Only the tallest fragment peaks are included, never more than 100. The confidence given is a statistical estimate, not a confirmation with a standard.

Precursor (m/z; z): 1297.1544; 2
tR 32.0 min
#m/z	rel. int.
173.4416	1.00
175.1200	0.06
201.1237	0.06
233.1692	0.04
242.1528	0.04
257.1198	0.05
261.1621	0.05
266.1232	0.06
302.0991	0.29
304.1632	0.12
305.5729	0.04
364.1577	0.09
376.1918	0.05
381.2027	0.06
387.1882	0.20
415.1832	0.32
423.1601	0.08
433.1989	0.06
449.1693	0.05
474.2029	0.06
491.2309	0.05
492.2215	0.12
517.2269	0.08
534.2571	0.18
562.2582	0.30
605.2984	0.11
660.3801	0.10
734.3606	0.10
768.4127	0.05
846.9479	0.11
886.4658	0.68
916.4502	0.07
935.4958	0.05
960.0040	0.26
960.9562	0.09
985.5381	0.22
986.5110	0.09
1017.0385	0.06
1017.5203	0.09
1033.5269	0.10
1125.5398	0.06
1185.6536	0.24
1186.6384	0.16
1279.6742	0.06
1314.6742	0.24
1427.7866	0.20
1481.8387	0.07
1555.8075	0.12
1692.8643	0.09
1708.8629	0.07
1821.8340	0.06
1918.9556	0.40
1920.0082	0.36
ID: ADDLFIPEHQLESIVPEVKEER - 45%; alternatively ADDLFLPEHQLESIVPEVKEER - 45%
Fragment ions, taking the likeliest candidate: 175.1200 y1; 201.1237 int. SI; 242.1528 int. QL; 261.1621 int. LF; 266.1232 int. HQ; 302.0991 b3; 304.1632 y2; 387.1882 a4; 415.1832 b4; 433.1989 y3; 492.2215 int. PEHQ; 534.2571 a5; 562.2582 b5; 660.3801 y5; 846.9479 y14^2+; 886.4658 y7; 960.0040 y16^2+; 985.5381 y8; 1185.6536 y10; 1314.6742 y11; 1427.7866 y12; 1555.8075 y13; 1692.8643 y14; 1918.9556 y16

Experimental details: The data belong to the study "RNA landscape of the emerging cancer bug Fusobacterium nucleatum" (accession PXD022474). The analysed material came from Fusobacterium nucleatum subsp. nucleatum ATCC 23726. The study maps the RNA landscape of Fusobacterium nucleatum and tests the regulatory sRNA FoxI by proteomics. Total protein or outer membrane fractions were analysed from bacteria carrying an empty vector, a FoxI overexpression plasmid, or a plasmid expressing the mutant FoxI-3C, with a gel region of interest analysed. Recorded for this sample: strain: ATCC 23726. Proteolysis was carried out with trypsin. The spectra come from Orbitrap Fusion, and fragmentation was by HCD.